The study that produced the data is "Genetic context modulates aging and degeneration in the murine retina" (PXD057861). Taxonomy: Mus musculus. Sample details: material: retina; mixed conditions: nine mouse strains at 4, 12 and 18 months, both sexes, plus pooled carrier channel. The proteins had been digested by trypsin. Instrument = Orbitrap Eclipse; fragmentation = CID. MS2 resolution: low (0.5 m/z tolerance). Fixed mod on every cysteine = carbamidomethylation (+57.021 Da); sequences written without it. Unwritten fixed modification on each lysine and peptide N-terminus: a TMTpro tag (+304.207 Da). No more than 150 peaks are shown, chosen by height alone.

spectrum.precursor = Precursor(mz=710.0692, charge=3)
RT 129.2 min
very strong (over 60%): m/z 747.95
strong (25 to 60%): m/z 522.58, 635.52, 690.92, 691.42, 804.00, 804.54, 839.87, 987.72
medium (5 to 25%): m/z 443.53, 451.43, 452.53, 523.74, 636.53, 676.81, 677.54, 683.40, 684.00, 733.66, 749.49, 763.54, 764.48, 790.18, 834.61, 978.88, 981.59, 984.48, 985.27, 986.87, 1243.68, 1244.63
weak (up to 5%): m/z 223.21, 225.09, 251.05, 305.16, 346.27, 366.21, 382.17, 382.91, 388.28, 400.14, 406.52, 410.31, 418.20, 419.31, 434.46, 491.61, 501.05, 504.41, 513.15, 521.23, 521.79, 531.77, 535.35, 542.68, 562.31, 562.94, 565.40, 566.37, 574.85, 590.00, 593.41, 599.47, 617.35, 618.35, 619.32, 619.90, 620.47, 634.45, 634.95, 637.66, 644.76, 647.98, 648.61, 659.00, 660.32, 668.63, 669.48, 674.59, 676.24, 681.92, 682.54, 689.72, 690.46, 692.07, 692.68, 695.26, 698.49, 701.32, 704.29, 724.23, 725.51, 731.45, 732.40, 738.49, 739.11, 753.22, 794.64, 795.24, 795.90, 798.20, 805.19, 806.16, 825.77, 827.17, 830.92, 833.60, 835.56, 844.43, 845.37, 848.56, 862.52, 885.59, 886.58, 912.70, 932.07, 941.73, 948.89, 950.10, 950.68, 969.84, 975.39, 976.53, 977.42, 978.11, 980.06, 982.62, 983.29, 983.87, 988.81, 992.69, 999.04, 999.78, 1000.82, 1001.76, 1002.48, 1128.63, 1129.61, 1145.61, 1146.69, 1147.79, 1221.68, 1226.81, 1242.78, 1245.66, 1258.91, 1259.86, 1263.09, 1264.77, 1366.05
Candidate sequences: {"TELDAFFDHLLAK": 0.99}
PTMs: only the fixed ones | Precursor error: -0.2 ppm | Backbone bonds with an ion: 10 of 12 | Protein match: Secretagogin (Scgn, Q91WD9) | Protein positions: 35-47 | Species: Mus musculus
Peak assignments:
y_5(2+) 443.53
y_1 451.43
y_1 13C 452.53
y_6(2+) 501.05
y_2 522.58
y_2 13C 523.74
b_2 535.35
y_3 635.52
y_3 13C 636.53
y_9-H2O(2+) 674.59
y_9(2+) 683.40
b_9(2+) 690.92
b_10-H2O(2+) 738.49
b_4 763.54
b_4 13C 764.48
b_11(2+) 804.00
b_5 834.61
b_5 13C 835.56
b_12(2+) 839.87
y_5 885.59
y_5 13C 886.58
b_6 981.59
b_6 13C 982.62
y_6 1000.82
b_7 1128.63
b_8 1243.68
b_8 13C 1244.63